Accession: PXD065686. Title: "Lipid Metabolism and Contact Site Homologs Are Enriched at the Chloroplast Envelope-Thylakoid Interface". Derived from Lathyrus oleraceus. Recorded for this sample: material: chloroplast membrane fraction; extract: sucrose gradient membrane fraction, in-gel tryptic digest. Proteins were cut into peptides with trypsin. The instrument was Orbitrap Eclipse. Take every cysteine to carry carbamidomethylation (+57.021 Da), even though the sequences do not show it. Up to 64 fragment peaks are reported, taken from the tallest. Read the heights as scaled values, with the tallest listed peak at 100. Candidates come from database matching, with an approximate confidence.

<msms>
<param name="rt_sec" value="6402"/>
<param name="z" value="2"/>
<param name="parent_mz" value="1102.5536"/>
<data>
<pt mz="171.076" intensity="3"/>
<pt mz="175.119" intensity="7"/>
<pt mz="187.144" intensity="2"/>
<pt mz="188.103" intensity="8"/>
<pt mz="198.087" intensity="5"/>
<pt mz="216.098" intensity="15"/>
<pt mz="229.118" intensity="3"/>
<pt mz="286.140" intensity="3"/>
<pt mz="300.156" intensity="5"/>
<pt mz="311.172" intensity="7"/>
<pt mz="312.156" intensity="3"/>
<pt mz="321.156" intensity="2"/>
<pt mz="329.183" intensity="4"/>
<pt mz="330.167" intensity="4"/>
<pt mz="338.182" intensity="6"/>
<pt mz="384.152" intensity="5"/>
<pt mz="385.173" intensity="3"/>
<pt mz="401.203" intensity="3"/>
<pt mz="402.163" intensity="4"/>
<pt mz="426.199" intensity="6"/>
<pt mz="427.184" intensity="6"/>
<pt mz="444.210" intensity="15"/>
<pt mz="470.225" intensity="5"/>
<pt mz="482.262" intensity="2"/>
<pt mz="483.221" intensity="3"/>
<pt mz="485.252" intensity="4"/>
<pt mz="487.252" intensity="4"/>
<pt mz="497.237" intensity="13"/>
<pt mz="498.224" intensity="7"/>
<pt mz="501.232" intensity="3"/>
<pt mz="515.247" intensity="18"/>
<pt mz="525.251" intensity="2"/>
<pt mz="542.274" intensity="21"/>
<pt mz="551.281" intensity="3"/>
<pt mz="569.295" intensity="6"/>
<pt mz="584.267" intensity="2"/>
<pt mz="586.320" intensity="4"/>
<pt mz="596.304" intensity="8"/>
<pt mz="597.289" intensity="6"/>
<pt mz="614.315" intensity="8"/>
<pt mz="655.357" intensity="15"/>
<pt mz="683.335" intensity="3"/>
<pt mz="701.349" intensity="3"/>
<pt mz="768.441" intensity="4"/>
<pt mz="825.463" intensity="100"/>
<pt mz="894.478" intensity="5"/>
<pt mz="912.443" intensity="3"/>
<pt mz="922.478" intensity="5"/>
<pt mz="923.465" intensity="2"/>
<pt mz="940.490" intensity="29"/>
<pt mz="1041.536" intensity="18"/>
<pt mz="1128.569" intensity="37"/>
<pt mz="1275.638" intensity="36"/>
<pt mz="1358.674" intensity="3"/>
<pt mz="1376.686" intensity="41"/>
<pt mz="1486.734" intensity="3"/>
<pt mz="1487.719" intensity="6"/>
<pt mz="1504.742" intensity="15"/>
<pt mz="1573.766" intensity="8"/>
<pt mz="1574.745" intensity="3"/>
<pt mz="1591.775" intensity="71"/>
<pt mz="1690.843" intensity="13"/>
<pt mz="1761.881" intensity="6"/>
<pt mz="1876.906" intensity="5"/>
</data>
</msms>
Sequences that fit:
* NTLDAVSQTFSTNGILGFYR: firm, 99%
Modifications: none
Elemental formula: C98H150N26O32
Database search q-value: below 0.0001
Protein: Protein MITOFERRINLIKE 1 (KIW84_012746, A0A9D5BIA6)
Location: 118-137
Taxon: Pisum sativum
Annotated peaks:
| m/z | ion |
|---|---|
| 825.463 | y7 |
| 542.274 | y4 |
| 515.247 | b5 |
| 216.098 | b2 |
| 444.210 | b4 |
| 655.357 | y5 |
| 497.237 | b5-H2O |
| 596.304 | b6-H2O |
| 614.315 | b6 |
| 188.103 | a2 |
| 1573.766 | y14-NH3 |
| 311.172 | b3-H2O |
| 498.224 | b5-NH3 |
| 175.119 | y1 |
| 426.199 | b4-H2O |
| 338.182 | y2 |
| 427.184 | b4-NH3 |
| 597.289 | b6-NH3 |
| 198.087 | b2-H2O |
| 300.156 | internal LDA |
| 922.478 | y8-NH3 |
| 485.252 | y3 |
| 330.167 | internal TLD |
| 329.183 | b3 |
| 768.441 | y6 |
| 487.252 | a5 |
| 586.320 | a6 |
| 312.156 | b3-NH3 |
| 1486.734 | y13-NH3 |
| 1358.674 | y12-NH3 |
| 401.203 | internal TLDA |
| 229.118 | internal LD |
| 286.140 | internal DAV |
| 683.335 | b7-H2O |
| 912.443 | b9-H2O |
| 701.349 | b7 |
| 525.251 | y4-NH3 |
| 321.156 | y2-NH3 |